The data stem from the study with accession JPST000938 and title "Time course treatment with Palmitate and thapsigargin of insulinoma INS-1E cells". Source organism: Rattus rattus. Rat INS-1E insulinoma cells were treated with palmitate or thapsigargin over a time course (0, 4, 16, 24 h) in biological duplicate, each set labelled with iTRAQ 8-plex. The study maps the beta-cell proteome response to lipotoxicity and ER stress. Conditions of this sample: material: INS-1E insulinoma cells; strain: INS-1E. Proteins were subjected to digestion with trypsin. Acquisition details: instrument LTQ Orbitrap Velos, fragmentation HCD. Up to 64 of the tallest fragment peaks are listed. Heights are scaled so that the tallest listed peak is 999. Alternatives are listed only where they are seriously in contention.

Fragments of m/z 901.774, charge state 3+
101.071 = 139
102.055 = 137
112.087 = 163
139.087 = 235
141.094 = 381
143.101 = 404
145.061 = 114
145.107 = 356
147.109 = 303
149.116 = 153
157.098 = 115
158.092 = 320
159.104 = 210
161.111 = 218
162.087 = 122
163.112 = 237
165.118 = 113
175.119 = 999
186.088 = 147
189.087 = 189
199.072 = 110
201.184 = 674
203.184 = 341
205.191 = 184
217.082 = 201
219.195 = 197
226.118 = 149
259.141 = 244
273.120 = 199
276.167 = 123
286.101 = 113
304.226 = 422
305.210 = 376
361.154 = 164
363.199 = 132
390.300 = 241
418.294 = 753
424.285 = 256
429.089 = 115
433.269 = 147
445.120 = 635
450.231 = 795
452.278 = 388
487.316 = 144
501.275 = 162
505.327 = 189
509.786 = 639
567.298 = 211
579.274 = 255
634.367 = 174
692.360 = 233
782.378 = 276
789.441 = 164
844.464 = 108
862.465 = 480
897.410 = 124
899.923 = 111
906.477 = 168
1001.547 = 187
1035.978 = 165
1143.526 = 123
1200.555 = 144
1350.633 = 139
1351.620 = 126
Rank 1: [iTRAQ8plex]-ISESGQFSD[Dehydrated]GFEDRGLLESSTR (prob. 45%); alternatively [iTRAQ8plex]-ISESGQFSDGFED[Dehydrated]RGLLESSTR (prob. 15%); alternatively [iTRAQ8plex]-ISESGQFSDGFE[Dehydrated]DRGLLESSTR (prob. 15%); alternatively [iTRAQ8plex]-ISESGQFS[Dehydrated]DGFEDRGLLESSTR (prob. 10%)
The peaks do not settle the modification site.
Assigned peaks for the leading candidate: immonium Q 101.071 | immonium E 102.055 | immonium R-NH3 112.087 | int SG 145.061 | y1-NH3 158.092 | y1 175.119 | int GQ 186.088 | int ST 189.087 | int SE-H2O 199.072 | int SE 217.082 | y2-NH3 259.141 | int SGQ 273.120 | y2 276.167 | intact tag 305.210 | y3 363.199 | a1 390.300 | b1 418.294 | y4 450.231 | b2-H2O 487.316 | y9-NH3++ 501.275 | b2 505.327 | y9++ 509.786 | y10++ 567.298 | y5 579.274 | b3 634.367 | y6 692.360 | y14++ 782.378 | y8-H2O 844.464 | y8 862.465 | b6 906.477 | y9-NH3 1001.547 | y21++ 1143.526